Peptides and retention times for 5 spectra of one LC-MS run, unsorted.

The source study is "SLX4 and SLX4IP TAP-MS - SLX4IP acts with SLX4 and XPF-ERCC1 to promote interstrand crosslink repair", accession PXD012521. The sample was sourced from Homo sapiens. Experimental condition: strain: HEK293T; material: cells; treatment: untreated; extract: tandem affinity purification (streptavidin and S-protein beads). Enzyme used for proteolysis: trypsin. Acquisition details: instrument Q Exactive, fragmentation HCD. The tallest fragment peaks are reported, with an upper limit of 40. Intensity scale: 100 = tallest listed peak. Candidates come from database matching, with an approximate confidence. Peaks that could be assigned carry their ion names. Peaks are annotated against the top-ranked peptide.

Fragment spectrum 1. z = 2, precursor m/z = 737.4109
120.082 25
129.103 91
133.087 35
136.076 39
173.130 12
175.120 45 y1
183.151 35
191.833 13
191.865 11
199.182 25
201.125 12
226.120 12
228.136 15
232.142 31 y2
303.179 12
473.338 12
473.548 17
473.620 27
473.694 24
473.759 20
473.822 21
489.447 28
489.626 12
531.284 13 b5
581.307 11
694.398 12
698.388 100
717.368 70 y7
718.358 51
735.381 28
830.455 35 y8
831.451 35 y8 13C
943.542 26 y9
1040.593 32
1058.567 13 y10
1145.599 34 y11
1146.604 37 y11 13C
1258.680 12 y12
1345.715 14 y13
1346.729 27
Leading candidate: KSISDLIGSLNNGR (confidence 0.99)
RT: 48.6 min

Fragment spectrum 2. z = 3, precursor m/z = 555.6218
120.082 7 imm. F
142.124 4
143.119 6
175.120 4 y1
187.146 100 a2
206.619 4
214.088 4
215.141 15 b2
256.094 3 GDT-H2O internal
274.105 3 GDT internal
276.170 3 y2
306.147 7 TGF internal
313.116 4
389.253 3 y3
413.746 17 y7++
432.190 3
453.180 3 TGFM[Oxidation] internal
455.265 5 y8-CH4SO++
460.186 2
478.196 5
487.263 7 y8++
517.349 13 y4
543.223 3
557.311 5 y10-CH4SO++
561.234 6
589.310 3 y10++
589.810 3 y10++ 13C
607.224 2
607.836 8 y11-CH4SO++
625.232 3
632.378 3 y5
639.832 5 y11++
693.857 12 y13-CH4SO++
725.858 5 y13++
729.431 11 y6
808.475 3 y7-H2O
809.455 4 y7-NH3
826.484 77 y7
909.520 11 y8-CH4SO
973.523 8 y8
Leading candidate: TLGDTGFM[Oxidation]PPDKITR (confidence 0.99)
RT: 36.4 min

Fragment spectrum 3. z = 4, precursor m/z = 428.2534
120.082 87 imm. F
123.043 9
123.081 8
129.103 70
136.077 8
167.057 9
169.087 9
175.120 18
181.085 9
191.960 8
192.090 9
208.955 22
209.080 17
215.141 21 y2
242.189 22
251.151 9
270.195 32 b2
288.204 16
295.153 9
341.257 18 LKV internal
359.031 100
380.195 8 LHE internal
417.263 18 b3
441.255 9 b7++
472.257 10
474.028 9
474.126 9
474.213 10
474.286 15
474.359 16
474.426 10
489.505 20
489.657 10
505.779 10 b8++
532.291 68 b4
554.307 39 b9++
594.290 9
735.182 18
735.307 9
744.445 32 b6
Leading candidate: RLFDVLHEPFLKVP (confidence 0.99)
RT: 70.4 min

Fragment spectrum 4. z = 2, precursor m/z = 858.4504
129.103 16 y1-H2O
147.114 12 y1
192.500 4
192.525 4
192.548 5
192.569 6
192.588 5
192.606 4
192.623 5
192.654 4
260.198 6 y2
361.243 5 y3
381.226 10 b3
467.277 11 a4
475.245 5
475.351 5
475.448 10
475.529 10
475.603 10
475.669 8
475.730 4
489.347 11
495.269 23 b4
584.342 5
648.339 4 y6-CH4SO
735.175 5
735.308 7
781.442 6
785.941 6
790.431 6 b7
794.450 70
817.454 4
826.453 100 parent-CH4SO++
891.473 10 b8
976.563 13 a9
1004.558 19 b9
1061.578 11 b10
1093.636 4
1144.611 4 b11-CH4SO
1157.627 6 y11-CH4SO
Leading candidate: [Gln->pyro-Glu]-QLRNPPTTIGM[Oxidation]M[Oxidation]TLK (confidence 0.99)
RT: 38.1 min

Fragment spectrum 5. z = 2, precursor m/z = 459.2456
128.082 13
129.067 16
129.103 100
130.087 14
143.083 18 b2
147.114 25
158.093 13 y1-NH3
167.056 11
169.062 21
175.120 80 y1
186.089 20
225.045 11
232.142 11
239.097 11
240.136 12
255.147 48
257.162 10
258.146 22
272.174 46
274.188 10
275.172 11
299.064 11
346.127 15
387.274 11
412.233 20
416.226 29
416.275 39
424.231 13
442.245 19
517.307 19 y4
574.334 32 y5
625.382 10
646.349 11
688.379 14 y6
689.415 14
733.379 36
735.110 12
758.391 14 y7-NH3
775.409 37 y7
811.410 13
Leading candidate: AASNGTQIR (confidence 0.99)
RT: 5.0 min